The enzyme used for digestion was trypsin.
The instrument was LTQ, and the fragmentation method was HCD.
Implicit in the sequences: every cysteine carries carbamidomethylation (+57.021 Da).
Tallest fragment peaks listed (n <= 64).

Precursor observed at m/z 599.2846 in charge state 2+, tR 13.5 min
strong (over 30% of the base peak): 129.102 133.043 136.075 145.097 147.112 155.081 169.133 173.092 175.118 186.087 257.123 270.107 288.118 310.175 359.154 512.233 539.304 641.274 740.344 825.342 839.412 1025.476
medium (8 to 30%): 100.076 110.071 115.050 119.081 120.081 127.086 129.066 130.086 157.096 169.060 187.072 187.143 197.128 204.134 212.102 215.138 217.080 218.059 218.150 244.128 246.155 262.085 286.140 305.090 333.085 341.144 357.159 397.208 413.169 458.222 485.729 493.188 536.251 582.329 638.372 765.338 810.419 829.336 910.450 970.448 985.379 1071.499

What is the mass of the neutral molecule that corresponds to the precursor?
1196.555 Da, i.e. (m/z − 1.00728) × 2.

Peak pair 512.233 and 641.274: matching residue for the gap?
The gap is 129.041, which matches glutamate (E), residue mass 129.043.

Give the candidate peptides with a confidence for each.
ATDAVVESDYK
How sure: 99%

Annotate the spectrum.
129.10 -> y1-H2O, 130.09 -> y1-NH3, 136.08 -> imm(Y), 145.10 -> a2, 147.11 -> y1, 155.08 -> b2-H2O, 173.09 -> b2, 187.07 -> internal DA, 217.08 -> internal TD, 270.11 -> b3-H2O, 286.14 -> internal DAV, 288.12 -> b3, 310.18 -> y2, 341.14 -> b4-H2O, 359.15 -> b4, 458.22 -> b5, 512.23 -> y4, 641.27 -> y5, 740.34 -> y6, 839.41 -> y7, 910.45 -> y8, 1025.48 -> y9